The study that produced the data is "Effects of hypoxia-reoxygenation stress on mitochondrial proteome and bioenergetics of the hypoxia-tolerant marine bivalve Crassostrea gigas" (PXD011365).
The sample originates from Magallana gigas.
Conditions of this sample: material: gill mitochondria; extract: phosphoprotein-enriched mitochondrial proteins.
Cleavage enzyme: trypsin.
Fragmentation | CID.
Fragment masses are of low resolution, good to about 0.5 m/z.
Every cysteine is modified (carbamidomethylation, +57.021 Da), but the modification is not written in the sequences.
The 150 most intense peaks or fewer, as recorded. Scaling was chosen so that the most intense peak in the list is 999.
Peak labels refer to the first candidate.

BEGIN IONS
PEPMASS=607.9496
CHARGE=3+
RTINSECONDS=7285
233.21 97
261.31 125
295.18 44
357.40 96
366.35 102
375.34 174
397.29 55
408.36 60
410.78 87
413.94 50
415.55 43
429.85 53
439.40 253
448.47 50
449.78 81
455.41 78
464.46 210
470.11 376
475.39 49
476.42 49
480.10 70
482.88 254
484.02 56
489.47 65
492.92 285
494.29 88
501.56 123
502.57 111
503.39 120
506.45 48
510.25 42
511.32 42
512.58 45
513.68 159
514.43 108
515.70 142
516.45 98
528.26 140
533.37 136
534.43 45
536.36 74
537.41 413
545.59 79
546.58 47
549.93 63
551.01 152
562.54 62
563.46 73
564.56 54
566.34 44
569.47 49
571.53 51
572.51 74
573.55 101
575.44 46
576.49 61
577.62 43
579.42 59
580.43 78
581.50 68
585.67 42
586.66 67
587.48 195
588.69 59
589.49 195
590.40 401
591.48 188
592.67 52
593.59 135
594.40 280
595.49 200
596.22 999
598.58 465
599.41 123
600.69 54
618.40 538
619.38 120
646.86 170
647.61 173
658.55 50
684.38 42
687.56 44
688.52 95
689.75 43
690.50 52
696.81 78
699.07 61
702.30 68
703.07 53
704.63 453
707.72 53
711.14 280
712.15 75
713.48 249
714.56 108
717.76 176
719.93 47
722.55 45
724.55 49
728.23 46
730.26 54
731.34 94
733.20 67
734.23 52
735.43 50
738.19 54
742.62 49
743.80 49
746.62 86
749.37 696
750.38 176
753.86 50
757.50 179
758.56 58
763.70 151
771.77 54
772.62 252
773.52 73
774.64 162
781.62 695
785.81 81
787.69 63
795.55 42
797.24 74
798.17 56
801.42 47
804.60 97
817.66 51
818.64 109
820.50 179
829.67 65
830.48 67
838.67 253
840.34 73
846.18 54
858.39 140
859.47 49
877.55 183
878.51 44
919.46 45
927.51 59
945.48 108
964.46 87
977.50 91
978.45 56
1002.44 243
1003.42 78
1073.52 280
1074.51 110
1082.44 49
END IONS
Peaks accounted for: 233.21 (a2 or b4(2+)), 261.31 (b2), 375.34 (y6(2+)), 408.36 (b3), 439.40 (y8(2+)), 482.88 (y9(2+)), 503.39 (y4), 533.37 (y10(2+)), 537.41 (b10(2+)), 594.40 (b5), 618.40 (y5), 619.38 (y5 iso1), 717.76 (b13(2+)), 731.34 (y6-H2O), 749.37 (y6), 750.38 (y6 iso1), 757.50 (b6), 758.56 (b6 iso1), 774.64 (b14(2+)), 781.62 (y14(2+)), 820.50 (y7), 838.67 (b15(2+)), 858.39 (b7), 859.47 (b7 iso1), 877.55 (y8), 878.51 (y8 iso1), 945.48 (b8), 964.46 (y9), 1002.44 (b9), 1003.42 (b9 iso1), 1073.52 (b10), 1074.51 (b10 iso1)
Top hit: LFFGEYTSGAMDDLQK, probability 0.99
Modifications: none | Chemical formula: C82H120N18O27S | Calculated mass: 1820.8291 Da | Mass error: -1.2 ppm | Explained intensity: 35% | Bonds covered: 13 of 15 | Order taken from the database: L1-F2, G4-E5